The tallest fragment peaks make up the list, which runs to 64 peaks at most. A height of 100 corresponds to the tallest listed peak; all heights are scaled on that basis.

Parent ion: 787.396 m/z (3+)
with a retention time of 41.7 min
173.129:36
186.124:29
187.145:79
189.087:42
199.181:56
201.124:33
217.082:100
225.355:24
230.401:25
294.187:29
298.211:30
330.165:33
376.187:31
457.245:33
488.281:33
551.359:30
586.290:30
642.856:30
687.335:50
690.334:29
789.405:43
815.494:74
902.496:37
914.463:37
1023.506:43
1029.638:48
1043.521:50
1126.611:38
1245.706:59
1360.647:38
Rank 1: GKEVFEVLAENTENITEYFK, 99%
Calculated monoisotopic mass: 2359.1584 Da
Explained intensity: 35%
Cleavages seen: 11 of 19
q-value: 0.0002
Neutral mass: 2359.166 Da
Residues whose order the peaks leave open: G1-K2, V4-E6, A9-T12, N14-I15, F19-K20
Ions assigned:
173.129:36 "n/a"
186.124:29 "b2"
187.145:79 "n/a"
189.087:42 "n/a"
199.181:56 "n/a"
201.124:33 "n/a"
217.082:100 "n/a"
225.355:24 "n/a"
230.401:25 "n/a"
294.187:29 "y2"
298.211:30 "n/a"
330.165:33 "n/a"
376.187:31 "internal EVF"
457.245:33 "y3"
488.281:33 "n/a"
551.359:30 "n/a"
586.290:30 "y4"
642.856:30 "n/a"
687.335:50 "y5"
690.334:29 "b6"
789.405:43 "b7"
815.494:74 "n/a"
902.496:37 "b8"
914.463:37 "y7"
1023.506:43 "y17++"
1029.638:48 "n/a"
1043.521:50 "y8"
1126.611:38 "n/a"
1245.706:59 "n/a"
1360.647:38 "n/a"

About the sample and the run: Recorded for this sample: organism: Plasmodium falciparum; strain: NF54; extract: streptavidin pull-down of biotinylated proteins; method: nanoLC-MS/MS Orbitrap Exploris 480 DDA positive mode. The sample was digested using trypsin. Acquired with HCD fragmentation.